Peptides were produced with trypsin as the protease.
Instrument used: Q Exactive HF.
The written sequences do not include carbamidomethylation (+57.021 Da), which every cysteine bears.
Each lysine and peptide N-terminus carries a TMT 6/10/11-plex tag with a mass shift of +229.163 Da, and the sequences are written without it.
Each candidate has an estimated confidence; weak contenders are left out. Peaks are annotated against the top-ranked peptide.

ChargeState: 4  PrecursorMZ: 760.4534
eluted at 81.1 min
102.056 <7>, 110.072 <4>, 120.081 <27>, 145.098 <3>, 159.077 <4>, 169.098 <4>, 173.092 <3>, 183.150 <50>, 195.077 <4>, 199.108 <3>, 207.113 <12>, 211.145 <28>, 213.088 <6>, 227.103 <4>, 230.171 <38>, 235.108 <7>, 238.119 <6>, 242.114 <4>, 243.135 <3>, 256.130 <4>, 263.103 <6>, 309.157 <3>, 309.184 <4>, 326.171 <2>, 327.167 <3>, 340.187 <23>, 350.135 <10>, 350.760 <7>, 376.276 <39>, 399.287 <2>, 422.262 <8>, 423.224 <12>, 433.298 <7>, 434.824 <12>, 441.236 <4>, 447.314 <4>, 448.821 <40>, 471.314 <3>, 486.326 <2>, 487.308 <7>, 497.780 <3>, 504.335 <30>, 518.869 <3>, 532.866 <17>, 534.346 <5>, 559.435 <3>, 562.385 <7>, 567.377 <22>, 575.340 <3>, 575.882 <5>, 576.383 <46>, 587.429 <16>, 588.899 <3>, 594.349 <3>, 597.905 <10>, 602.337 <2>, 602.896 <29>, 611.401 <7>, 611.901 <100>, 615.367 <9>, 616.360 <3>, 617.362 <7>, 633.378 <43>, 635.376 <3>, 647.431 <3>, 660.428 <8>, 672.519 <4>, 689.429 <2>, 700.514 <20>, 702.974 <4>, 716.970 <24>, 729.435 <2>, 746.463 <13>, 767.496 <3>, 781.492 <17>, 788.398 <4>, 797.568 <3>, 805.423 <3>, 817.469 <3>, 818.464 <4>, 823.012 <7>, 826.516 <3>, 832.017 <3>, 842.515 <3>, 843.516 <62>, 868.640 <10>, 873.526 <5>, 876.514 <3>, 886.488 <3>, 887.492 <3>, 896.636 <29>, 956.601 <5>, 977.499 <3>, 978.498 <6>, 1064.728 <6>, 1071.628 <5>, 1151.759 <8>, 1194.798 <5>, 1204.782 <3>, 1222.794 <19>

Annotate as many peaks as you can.
  376.276 y1
  504.335 y2
  633.378 y3
  746.463 y4
  843.516 y5
  422.262 y5++
  956.601 y6
  1071.628 y7
  587.429 b1
  700.514 b2
  350.760 b2++
  797.568 b3
  399.287 b3++
  896.636 b4
  448.821 b4++
  1064.728 b6
  532.866 b6++
  1151.759 b7
  576.383 b7++
  1222.794 b8
  611.901 b8++
  660.428 b9++
  716.970 b10++
  781.492 b11++
  832.017 b12++
  486.326 y2-H2O
  487.308 y2-NH3
  615.367 y3-H2O
  729.435 y4-NH3
  567.377 b7-H2O++
  1204.782 b8-H2O
  602.896 b8-H2O++
  823.012 b12-H2O++
  559.435 a1
  672.519 a2
  868.640 a4
  1194.798 a8
  145.098 int TA-CO
  159.077 int AS
  169.098 int PA
  173.092 int TA
  183.150 int LP-CO
  207.113 int SF-CO
  211.145 int LP
  235.108 int SF
  238.119 int PAS-H2O
  243.135 int LE
  256.130 int PAS
  263.103 int FD
  326.171 int DLP
  327.167 int PASA
  340.187 int PLE
  350.135 int SFD
  441.236 int PLET
  102.056 E immonium
  120.081 F immonium
  230.171 tag ion

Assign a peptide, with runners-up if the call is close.
KLPVPASAPLETASFDLPIEQK 0.99